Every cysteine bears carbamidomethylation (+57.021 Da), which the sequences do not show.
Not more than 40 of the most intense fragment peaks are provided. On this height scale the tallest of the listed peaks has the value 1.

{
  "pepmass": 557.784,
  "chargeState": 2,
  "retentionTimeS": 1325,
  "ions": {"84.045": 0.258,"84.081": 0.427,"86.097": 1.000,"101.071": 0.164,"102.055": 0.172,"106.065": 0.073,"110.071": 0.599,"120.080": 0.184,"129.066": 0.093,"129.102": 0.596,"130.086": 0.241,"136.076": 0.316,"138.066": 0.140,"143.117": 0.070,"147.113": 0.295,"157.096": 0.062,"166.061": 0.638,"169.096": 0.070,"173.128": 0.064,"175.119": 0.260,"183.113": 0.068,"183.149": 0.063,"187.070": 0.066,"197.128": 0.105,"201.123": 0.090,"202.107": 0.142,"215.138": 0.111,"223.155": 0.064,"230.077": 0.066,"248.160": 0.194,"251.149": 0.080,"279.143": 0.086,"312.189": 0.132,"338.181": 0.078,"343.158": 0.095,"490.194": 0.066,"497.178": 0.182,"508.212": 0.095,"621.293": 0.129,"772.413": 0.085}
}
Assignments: 84.081: immonium K-NH3 | 86.097: immonium L/I | 110.071: immonium H | 129.102: y1-H2O | 130.086: y1-NH3 | 138.066: a1 | 147.113: y1 | 166.061: b1 | 173.128: internal-VT-CO | 183.113: internal-VT-H2O | 201.123: internal-VT | 230.077: internal-DN | 248.160: y2 | 251.149: a2 | 279.143: b2 | 343.158: internal-LDN | 490.194: internal-DNLM(ox) | 508.212: b4 | 621.293: b5 | 772.413: y7-CH4SO
Call: (fo)-HLDNLM(ox)VTK [highly likely]
Monoisotopic mass: 1113.5488 Da
Matched intensity: 65%
Protein match: phosphatidylinositol 3-kinase (PF3D7_0515300, Q8I3V5)
Position in protein: 1992-2000
Species: Plasmodium falciparum
Order not fixed by the main ion series: D3-N4, M6-V7

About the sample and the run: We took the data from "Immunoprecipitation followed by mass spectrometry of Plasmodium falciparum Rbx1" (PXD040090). organism=Plasmodium falciparum 3D7. The digestion used trypsin. Fragmentation by HCD; spectra measured on Q Exactive HF.